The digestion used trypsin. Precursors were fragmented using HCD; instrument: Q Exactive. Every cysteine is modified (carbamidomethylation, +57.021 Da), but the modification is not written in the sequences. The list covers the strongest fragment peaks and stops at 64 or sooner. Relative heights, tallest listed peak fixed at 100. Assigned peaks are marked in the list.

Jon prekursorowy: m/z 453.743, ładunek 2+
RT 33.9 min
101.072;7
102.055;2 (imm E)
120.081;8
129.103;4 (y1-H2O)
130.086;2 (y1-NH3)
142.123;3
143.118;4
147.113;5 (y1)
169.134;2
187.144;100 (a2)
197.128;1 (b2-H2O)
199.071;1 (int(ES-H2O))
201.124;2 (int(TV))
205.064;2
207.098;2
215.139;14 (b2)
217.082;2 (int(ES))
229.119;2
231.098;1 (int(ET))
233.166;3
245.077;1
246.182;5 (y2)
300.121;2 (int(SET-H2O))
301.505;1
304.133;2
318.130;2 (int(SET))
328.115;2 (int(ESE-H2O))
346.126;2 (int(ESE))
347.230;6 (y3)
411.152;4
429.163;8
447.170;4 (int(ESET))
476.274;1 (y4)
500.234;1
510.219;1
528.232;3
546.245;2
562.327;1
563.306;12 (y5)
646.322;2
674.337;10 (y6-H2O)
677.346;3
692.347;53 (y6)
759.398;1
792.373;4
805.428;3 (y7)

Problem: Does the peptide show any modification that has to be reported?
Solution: None to report.

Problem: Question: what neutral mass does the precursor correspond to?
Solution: Neutral mass: 905.471 Da; formula: (m/z − 1.00728) × 2.

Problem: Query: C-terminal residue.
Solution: K (lysine).

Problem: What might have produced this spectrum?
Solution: {"TIESETVK": "99%"}

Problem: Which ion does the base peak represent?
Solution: The signal at m/z 187.144 is annotated a2: the first 2 residues (TI), charge 1+, minus CO.